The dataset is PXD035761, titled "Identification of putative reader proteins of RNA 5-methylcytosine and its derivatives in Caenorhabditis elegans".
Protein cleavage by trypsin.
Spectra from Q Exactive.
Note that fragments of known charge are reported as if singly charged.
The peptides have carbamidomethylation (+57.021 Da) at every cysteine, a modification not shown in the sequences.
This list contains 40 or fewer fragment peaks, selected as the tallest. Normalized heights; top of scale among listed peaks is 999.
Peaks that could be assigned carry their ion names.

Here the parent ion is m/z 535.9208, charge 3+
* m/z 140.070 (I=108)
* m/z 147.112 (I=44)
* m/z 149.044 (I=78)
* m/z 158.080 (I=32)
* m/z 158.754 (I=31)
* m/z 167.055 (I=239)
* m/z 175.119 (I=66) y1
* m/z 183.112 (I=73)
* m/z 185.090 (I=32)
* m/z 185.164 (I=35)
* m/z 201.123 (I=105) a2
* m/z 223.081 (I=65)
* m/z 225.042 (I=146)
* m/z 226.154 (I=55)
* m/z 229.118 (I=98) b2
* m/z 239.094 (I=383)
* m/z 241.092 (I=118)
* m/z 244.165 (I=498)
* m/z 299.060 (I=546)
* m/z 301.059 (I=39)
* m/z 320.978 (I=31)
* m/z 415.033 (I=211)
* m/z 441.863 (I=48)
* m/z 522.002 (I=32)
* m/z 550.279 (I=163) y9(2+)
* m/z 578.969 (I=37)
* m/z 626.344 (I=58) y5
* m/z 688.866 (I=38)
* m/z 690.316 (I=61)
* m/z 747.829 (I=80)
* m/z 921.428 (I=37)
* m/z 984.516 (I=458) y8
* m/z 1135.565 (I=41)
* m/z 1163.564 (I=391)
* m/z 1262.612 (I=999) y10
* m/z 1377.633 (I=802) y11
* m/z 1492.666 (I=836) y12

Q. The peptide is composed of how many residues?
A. The peptide has 13 residues.

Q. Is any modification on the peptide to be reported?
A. Nope.

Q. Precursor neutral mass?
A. 1604.741 Da, found by subtracting 1.00728 from the m/z and multiplying the difference by 3.

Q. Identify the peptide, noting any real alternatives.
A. LDDYDAMRPAWPR 99%

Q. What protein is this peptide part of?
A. TruB_N domain-containing protein (CELE_Y43B11AR.3, Q9N3X3), residues 321 to 333.

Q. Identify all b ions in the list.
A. b2.